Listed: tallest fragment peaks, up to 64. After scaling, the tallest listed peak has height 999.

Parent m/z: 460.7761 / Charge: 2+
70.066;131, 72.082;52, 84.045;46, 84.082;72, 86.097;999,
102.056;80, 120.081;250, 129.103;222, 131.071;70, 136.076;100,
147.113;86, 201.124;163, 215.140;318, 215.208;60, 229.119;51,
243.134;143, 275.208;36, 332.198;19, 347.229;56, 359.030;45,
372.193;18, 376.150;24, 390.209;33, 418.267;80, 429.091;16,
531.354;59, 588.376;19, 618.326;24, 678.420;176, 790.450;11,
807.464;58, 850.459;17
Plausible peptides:
1. LEFLASLK (confident, 99%)
Modifications: none
Elemental formula: C44H73N9O12
Monoisotopic mass: 919.5379 Da
Precursor error: -0.2 ppm
Protein match: Heterochromatin protein 1 (PF3D7_1220900, Q8I5K4)
Protein positions: 164-171
Taxon: Plasmodium falciparum
Measured neutral mass: 919.538 Da
Peak labels: 84.045 Imm-E-H2O | 84.082 Imm-K-NH3 | 86.097 Imm-L/I | 102.056 Imm-E | 120.081 Imm-F | 129.103 y1-H2O | 147.113 y1 | 201.124 y4-NH3 2+ | 215.140 a2 | 243.134 b2 | 332.198 int FLA | 347.229 y3 | 372.193 b3-H2O | 418.267 y4 | 531.354 y5 | 678.420 y6 | 807.464 y7

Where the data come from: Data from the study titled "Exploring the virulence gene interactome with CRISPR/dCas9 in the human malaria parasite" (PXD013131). The sample under study is from Plasmodium falciparum 3D7. Formaldehyde cross-linked ring-stage parasites, nuclear chromatin sonicated, anti-HA immunoprecipitation of dCas9-3HA, on-bead trypsin/LysC digestion, C18 StageTip desalting; nanoLC-MS/MS data-dependent label-free on Q Exactive HF-X. Recorded for this sample: strain: 3D7. Protein cleavage by trypsin. The peptide ions were fragmented by HCD; the mass spectrometer was Q Exactive HF-X.